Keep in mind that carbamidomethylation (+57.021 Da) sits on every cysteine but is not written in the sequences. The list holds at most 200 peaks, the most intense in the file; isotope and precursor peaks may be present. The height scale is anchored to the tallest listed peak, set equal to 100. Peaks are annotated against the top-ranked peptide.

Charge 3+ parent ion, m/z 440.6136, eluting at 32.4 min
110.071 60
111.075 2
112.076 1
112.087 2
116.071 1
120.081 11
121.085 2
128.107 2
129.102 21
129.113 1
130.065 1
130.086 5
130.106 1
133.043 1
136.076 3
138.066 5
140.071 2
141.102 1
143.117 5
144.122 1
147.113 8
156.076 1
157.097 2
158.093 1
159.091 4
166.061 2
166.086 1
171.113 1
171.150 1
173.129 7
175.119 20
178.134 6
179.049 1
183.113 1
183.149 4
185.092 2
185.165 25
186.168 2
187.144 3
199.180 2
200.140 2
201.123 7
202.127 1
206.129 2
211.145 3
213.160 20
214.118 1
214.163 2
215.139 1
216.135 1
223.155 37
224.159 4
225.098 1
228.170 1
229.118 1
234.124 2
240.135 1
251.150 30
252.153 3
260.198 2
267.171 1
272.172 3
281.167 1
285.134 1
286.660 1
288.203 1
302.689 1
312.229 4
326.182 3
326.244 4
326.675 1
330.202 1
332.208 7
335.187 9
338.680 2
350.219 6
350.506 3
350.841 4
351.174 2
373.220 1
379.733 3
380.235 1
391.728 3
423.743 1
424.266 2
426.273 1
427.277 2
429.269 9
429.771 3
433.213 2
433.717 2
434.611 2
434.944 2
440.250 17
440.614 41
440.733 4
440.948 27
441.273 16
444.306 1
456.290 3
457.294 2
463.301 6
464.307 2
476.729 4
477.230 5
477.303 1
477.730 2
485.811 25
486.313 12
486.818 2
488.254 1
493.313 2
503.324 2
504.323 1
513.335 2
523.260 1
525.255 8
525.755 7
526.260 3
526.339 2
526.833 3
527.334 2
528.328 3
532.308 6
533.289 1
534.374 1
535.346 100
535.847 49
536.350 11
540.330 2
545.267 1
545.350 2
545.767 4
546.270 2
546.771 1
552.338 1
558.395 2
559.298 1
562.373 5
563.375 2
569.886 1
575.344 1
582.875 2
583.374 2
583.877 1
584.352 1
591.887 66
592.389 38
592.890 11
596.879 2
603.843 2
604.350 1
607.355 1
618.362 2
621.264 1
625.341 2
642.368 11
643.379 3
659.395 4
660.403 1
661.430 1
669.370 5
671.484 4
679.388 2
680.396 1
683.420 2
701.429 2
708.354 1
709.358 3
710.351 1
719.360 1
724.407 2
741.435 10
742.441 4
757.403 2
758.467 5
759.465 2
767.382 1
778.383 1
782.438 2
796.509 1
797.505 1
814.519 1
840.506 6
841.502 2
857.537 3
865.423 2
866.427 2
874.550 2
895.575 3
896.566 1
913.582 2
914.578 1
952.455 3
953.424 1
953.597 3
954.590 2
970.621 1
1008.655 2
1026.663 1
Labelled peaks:
ion	m/z
y1	175.119
y3	444.306
y4	545.350
y5	659.395
y5++	330.202
y6	758.467
y6++	379.733
y7	857.537
y7++	429.269
y8	970.621
y8++	485.811
y9++	535.346
y10++	591.887
b2	251.150
b3	350.219
b4	463.301
b5	562.373
y1-NH3	158.093
y3-NH3	427.277
y4-NH3	528.328
y5-NH3	642.368
y6-NH3	741.435
y7-NH3	840.506
y8-NH3	953.597
y8-NH3++	477.303
y9-H2O++	526.339
y9-NH3++	526.833
b3-H2O	332.208
a2	223.155
a5	534.374
parent-H2O+++	434.611
parent+++	440.614
LV-CO internal	185.165
TL-CO internal	187.144
LV internal	213.160
VN internal	214.118
TL internal	215.139
VLV internal	312.229
LVL internal	326.244
LVVN internal	426.273
imm H	110.071
imm R-NH3	112.087
imm R	129.113
imm H isotope	111.075
LV-CO internal isotope	186.168
LV internal isotope	214.163
a2 isotope	224.159
b2 isotope	252.153
y6++ isotope	380.235
y7++ isotope	429.771
parent-H2O+++ isotope	434.944
parent+++ isotope	440.948
b4 isotope	464.307
y8++ isotope	486.313
y8++ 2nd isotope	486.818
y9-NH3++ isotope	527.334
y9++ isotope	535.847
y9++ 2nd isotope	536.350
b5 isotope	563.375
y10++ isotope	592.389
y10++ 2nd isotope	592.890
y5 isotope	660.403
y6-NH3 isotope	742.441
y6 isotope	759.465
y7-NH3 isotope	841.502
Peptide: HLVLVVNTLRR (very high, 99%)
Modified residues: none
Chemical formula: C59H106N20O14
Monoisotopic mass: 1318.8197 Da
Precursor error: -0.6 ppm

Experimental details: Experimental condition: run type: standard. Fragmented using HCD. Sample: chemically synthesised peptides.